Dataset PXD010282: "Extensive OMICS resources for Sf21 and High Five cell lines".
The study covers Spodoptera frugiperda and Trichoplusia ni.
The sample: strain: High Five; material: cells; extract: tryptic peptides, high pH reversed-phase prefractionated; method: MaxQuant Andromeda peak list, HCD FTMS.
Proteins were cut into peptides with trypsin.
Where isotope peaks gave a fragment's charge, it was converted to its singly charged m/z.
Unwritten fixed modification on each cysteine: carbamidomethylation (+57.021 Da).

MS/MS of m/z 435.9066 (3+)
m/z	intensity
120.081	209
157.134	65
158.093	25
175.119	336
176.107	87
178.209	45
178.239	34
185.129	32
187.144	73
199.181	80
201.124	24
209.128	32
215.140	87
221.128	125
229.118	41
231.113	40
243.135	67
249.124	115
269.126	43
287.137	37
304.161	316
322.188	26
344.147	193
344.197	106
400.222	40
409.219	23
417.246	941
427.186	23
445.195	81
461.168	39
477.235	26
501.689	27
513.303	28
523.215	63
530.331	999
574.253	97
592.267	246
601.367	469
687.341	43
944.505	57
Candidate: FTLDDLALLER (99%)
Modifications: none
Calculated mass: 1304.6976 Da
Error: +0.3 ppm
Share of listed intensity explained: 91%
Cleavages seen: 9 of 10
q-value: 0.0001
Protein match: UDP-glucose:glycoprotein glucosyltransferase (LOC113492729, A0A7E5VCZ8)
Protein positions: 902-912
Taxon: Trichoplusia ni
Observed mass: 1304.698 Da
Order not shown by the fragments: F1-T2
Assignments:
mz,ion
530.33,y(4)
417.25,y(3)
601.37,y(5)
175.12,y(1)
304.16,y(2)
592.27,b(5)
120.08,immonium F
344.15,int(LDD)
221.13,a(2)
249.12,b(2)
344.20,b(3)-H2O
574.25,b(5)-H2O
215.14,int(TL)
445.20,int(TLDD)
187.14,int(TL-CO)
243.14,int(LE)
157.13,int(LA-CO)
944.51,y(8)
687.34,b(6)-H2O
229.12,int(LD)
400.22,y(3)-NH3
231.11,b(2)-H2O
287.14,y(2)-NH3
209.13,y(3)^2+
185.13,int(LA)
513.30,y(4)-NH3
477.24,b(4)
158.09,y(1)-NH3
201.12,int(LD-CO)